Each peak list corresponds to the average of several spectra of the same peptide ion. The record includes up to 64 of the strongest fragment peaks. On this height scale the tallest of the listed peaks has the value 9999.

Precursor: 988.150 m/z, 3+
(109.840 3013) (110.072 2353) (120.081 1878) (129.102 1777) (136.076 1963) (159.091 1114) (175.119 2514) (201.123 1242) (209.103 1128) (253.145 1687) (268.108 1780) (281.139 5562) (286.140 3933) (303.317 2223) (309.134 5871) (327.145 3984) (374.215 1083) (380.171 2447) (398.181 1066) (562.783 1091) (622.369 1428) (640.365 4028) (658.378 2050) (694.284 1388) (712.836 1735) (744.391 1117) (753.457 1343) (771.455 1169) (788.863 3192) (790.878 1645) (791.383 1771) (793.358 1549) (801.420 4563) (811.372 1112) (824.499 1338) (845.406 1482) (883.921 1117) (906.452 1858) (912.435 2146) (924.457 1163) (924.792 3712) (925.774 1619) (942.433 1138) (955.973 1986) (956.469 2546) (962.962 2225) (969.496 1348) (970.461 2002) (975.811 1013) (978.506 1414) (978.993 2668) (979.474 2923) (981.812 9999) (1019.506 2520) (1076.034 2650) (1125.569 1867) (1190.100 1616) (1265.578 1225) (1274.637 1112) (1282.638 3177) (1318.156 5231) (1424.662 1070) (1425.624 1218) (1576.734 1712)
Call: (carb)-FHAGQEVLLTGWGVGENHWGGLAEQAR 0.99
Modifications: carbamylation on the N-terminus
Monoisotopic mass: 2961.4270 Da
Matched intensity: 42%
Bonds covered: 17 of 26
From protein: Probable acrylyl-CoA reductase AcuI (acuI, P26646)
Protein's organism: Escherichia coli
Marked peaks:
(109.840 3013)[?] (110.072 2353)[imm. H] (120.081 1878)[imm. F] (129.102 1777)[?] (136.076 1963)[?] (159.091 1114)[imm. W] (175.119 2514)[y1+] (201.123 1242)[?] (209.103 1128)[?] (253.145 1687)[?] (268.108 1780)[?] (281.139 5562)[?] (286.140 3933)[internal VGE] (303.317 2223)[?] (309.134 5871)[?] (327.145 3984)[?] (374.215 1083)[y3+] (380.171 2447)[?] (398.181 1066)[b7-NH3++] (562.783 1091)[y10++] (622.369 1428)[?] (640.365 4028)[?] (658.378 2050)[?] (694.284 1388)[?] (712.836 1735)[y13++] (744.391 1117)[y7+] (753.457 1343)[?] (771.455 1169)[?] (788.863 3192)[?] (790.878 1645)[y15++] (791.383 1771)[y15++ isotope] (793.358 1549)[?] (801.420 4563)[y8+] (811.372 1112)[?] (824.499 1338)[?] (845.406 1482)[?] (883.921 1117)[y16++] (906.452 1858)[?] (912.435 2146)[y17++] (924.457 1163)[?] (924.792 3712)[y26+++] (925.774 1619)[?] (942.433 1138)[?] (955.973 1986)[?] (956.469 2546)[?] (962.962 2225)[y18++] (969.496 1348)[y9-H2O+] (970.461 2002)[y9-NH3+] (975.811 1013)[?] (978.506 1414)[?] (978.993 2668)[?] (979.474 2923)[b18-H2O++] (981.812 9999)[?] (1019.506 2520)[y19++] (1076.034 2650)[y20++] (1125.569 1867)[y21++] (1190.100 1616)[y22++] (1265.578 1225)[?] (1274.637 1112)[?] (1282.638 3177)[y24++] (1318.156 5231)[y25++] (1424.662 1070)[y13+] (1425.624 1218)[?] (1576.734 1712)[?]

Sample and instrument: Organism of origin: Escherichia coli. Spectra were acquired by HCD fragmentation.